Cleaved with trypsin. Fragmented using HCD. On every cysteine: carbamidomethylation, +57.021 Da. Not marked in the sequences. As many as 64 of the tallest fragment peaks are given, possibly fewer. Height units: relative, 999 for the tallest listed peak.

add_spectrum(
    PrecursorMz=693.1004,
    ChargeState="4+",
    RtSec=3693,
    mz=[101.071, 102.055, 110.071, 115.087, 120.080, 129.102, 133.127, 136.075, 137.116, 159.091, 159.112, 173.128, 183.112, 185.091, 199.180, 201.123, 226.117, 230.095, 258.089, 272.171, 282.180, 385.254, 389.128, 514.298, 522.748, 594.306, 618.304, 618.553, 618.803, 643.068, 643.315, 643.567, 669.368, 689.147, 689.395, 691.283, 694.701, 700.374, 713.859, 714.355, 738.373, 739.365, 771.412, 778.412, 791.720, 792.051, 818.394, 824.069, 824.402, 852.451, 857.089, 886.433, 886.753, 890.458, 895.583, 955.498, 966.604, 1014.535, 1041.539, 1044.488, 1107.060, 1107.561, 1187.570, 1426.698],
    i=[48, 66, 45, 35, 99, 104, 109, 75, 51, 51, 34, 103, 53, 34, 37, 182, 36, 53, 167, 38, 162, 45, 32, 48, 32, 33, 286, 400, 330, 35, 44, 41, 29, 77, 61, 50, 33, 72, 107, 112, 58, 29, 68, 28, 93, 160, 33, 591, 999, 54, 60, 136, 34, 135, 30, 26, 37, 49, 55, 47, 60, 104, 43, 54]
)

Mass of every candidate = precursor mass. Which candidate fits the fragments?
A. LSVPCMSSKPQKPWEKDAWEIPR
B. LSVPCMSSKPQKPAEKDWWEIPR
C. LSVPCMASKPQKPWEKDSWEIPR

A. Tally of matched b and y ions: 18 for A, 15 for B and 12 for C.

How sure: 99%
Interpreted peaks: y_2 +PR 272.171; y_3 +I 385.254; y_4 +E 514.298; y_5 +W 700.374; y_6 +A 771.412; y_7 +D 886.433; y_8 +K 1014.535; y_11 +PWE 1426.698; y_11^2+ 713.859; y_14^2+ +PQK 890.458; y_17^2+ +SSK 1041.539; y_17^3+ 694.701; y_18^2+ +M 1107.060; y_18^3+ 738.373; y_19^3+ +C 791.720; y_20^3+ +P 824.069; y_20^4+ 618.304; y_21^3+ +V 857.089; y_21^4+ 643.068; b_2 +LS 201.123; b_2-18 183.112; b_3-18 282.180; a_2 173.128; internal-PCM 389.128; internal-PCMSSK 691.283; immonium Q 101.071; immonium E 102.055; immonium W 159.091; y_20^4+ isotope 618.553; y_20^4+ 2nd isotope 618.803; y_21^4+ isotope 643.315; y_21^4+ 2nd isotope 643.567; y_11^2+ isotope 714.355; y_19^3+ isotope 792.051; y_20^3+ isotope 824.402; y_18^2+ isotope 1107.561